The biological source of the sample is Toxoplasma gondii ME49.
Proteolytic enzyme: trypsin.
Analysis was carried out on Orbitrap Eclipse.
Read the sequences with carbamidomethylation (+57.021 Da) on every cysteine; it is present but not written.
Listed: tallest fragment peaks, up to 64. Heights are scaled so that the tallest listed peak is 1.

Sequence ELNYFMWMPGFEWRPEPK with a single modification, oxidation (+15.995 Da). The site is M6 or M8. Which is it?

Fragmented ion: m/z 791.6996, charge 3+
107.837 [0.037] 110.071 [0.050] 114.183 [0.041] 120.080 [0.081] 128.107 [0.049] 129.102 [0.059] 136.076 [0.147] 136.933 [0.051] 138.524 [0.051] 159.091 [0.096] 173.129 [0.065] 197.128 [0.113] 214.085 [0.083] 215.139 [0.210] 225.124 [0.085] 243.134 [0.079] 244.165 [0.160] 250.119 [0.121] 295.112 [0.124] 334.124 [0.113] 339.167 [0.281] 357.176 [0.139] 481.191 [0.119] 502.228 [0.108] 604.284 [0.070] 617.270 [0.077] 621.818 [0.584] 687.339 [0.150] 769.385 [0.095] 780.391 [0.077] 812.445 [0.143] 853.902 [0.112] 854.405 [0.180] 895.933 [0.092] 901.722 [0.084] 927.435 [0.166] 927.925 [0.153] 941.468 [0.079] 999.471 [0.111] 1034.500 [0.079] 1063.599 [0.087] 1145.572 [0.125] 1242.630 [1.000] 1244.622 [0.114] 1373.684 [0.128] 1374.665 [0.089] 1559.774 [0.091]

ELNYFM[Oxidation]WMPGFEWRPEPK, modified at M6. For y11++ at 687.339, y11 at 1373.684 and y12 at 1559.774, M6 gives a match and placement on M8 gives none.

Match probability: 0.99
Explained peaks: y10 1242.630; y10++ 621.818; b3-H2O 339.167; a2 215.139; y13++ 13C 854.405; y14++ 927.435; y2 244.165; y11++ 687.339; immonium Y 136.076; y6 812.445; b3 357.176; y11 1373.684; y9 1145.572; int FM[Oxidation] 295.112; int FM[Oxidation]W 481.191; int M[Oxidation]W 334.124; y13++ 853.902; b4-H2O 502.228; immonium W 159.091; y12 1559.774; b2-H2O 225.124; immonium F 120.080; y7 941.468; b2 243.134; int PGFEW 617.270; y12++ 780.391; y1-H2O 129.102